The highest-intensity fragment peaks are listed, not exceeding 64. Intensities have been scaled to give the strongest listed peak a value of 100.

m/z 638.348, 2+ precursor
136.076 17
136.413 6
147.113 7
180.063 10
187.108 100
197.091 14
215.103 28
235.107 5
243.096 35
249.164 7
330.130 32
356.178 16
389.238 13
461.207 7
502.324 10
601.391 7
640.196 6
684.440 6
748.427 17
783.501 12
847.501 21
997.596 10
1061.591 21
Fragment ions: 147.11 [y1 +K] | 389.24 [y3 +LE] | 502.32 [y4 +L] | 601.39 [y5 +V] | 748.43 [y6 +M(ox)] | 847.50 [y7 +V] | 1061.59 [y9 +DV] | 215.10 [b2 +DV] | 330.13 [b3 +D] | 783.50 [y7-CH4SO] | 997.60 [y9-CH4SO] | 197.09 [b2-H2O] | 187.11 [a2] | 461.21 [int(DVVM(ox))]
Proposed peptide: DVDVVM(ox)VLLEK
Reliability: very high, 99%
Other candidates: nothing close
PTMs: oxidation on M6
Theoretical neutral mass: 1274.6792 Da
Intensity explained: 73%
Backbone bonds with an ion: 8 of 10
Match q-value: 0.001
Source protein: ADP-ribosylation factor-related protein 1 (RvY_07382-1, A0A1D1V832)
Taxon: Ramazzottius varieornatus
Residues whose order the peaks leave open: D1-V2, L9-E10

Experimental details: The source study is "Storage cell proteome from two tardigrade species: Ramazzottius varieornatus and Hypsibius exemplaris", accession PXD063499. Organisms in this study: Ramazzottius varieornatus and Hypsibius exemplaris. Experimental condition: material: storage cells; treatment: starved 48 h. Digested with trypsin. Mass spectrometer: Orbitrap Exploris 480. Fragmentation method: HCD.